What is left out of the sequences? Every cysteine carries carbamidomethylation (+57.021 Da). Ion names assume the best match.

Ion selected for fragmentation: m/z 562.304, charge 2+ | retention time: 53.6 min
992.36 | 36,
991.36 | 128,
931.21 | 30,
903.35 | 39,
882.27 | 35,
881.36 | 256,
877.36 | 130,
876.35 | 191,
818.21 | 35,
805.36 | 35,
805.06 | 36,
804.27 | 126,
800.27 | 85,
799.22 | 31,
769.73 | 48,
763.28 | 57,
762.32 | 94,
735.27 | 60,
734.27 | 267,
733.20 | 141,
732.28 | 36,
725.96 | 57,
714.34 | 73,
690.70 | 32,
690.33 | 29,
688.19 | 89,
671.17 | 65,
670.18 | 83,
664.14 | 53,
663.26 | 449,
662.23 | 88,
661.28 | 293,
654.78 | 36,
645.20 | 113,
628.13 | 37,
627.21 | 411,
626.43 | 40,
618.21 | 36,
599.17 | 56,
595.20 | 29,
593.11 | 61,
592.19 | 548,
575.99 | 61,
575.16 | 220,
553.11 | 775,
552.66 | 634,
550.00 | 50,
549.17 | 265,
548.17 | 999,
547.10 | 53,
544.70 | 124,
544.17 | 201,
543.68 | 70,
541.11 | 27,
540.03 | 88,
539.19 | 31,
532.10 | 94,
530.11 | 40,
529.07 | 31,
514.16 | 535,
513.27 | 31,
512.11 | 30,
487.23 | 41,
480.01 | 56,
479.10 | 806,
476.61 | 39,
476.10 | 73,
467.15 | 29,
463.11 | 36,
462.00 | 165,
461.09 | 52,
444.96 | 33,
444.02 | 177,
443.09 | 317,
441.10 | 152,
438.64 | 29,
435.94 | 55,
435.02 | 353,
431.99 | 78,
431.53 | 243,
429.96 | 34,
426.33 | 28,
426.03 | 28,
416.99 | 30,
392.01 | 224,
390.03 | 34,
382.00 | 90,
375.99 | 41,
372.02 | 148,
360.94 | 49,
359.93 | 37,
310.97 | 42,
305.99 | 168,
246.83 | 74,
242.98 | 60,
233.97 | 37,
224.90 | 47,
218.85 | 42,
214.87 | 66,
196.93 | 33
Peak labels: 233.97: y2 | 392.01: y4 | 479.10: y5 | 592.19: y6 | 663.26: y7 | 734.27: y8 | 881.36: y9 | 441.10: y9++ | 242.98: b2 | 390.03: b3 | 532.10: b5 | 645.20: b6 | 732.28: b7 | 575.16: y6-NH3 | 372.02: b3-H2O | 443.09: b4-H2O | 514.16: b5-H2O | 627.21: b6-H2O | 714.34: b7-H2O | 553.11: precursor-H2O++ | 480.01: y5 isotope | 575.99: y6-NH3 isotope | 593.11: y6 isotope | 628.13: b6-H2O isotope | 664.14: y7 isotope | 735.27: y8 isotope | 882.27: y9 isotope
Likeliest peptide: ELFAAISSASK
Confidence: 0.99
Mods: none
Backbone bonds with an ion: 7 of 10
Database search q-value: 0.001
Measured neutral mass: 1122.593 Da

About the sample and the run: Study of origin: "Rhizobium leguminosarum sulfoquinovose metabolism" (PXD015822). The sample originates from Rhizobium cf. leguminosarum. Recorded for this sample: material: whole cell lysate; treatment: sulfoquinovose. Digestion of the proteins employed trypsin. How were the spectra acquired? On LTQ Orbitrap Elite, using CID. Fragment tolerance: 0.5 m/z.